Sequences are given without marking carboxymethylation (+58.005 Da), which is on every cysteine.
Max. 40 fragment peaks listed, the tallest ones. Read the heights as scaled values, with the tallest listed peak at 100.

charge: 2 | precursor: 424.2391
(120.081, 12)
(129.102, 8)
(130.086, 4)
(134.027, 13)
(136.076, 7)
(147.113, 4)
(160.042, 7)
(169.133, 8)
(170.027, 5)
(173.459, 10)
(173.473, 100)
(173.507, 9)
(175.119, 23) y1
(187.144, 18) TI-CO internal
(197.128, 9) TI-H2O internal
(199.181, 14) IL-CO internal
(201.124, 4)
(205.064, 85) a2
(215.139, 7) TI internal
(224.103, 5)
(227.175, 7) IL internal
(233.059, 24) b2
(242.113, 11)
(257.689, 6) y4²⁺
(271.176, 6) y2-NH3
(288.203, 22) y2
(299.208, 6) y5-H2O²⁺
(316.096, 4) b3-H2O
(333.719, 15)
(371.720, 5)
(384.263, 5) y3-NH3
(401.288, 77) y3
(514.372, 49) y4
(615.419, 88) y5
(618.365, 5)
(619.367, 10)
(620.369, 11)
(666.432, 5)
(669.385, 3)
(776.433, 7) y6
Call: ACTILLR 0.99
Modifications: only the fixed ones
Molecular formula: C36H66N10O11S
Monoisotopic mass: 846.4633 Da
Precursor error: +0.4 ppm
Intensity explained: 64%
Measured neutral mass: 846.464 Da

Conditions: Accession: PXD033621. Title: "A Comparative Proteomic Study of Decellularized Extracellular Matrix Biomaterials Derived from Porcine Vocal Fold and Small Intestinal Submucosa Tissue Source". Derived from Sus scrofa. Digestion: trypsin. The mass spectrometer used for acquisition was Orbitrap Fusion.